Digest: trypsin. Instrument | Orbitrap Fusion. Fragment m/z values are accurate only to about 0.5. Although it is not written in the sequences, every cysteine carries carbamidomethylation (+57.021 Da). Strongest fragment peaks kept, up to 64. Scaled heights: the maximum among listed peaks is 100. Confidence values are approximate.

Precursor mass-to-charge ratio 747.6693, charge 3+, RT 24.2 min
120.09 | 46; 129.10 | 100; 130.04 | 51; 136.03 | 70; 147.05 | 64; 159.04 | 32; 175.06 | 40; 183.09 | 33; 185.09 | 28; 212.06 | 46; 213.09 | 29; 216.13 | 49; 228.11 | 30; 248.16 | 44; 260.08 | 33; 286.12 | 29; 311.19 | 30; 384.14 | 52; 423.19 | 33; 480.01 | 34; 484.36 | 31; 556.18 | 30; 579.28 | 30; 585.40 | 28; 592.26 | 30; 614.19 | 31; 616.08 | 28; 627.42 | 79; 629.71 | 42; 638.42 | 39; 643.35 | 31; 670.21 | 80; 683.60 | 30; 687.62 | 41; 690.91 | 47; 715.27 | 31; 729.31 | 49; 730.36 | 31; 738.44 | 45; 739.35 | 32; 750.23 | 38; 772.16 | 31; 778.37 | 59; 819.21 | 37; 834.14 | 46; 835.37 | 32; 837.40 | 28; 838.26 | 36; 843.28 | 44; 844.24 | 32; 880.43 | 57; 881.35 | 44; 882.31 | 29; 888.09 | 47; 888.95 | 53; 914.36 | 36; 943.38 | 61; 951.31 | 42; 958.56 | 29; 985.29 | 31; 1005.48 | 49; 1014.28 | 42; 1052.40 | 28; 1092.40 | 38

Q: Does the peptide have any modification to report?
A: Yes, it has oxidation on M11.

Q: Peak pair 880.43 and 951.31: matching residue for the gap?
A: The two peaks differ by 70.88; this matches alanine (A), residue mass 71.04.

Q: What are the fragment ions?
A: 129.10 = y_1-H2O, 670.21 = b_6, 136.03 = imm(Y), 147.05 = y_1, 880.43 = b_8, 384.14 = b_7++, 843.28 = y_6, 951.31 = b_9, 1014.28 = y_8, 175.06 = a_2, 423.19 = y_3, 260.08 = y_2 or b_3, 614.19 = b_11++, 1052.40 = a_10, 185.09 = b_2-H2O

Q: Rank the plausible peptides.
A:
1. DSGHCLPIAEM(ox)GNYQEYLK	0.99

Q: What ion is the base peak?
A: The identity of the m/z 129.10 peak is y_1-H2O: the last residue (K), charge 1+ after loss of water.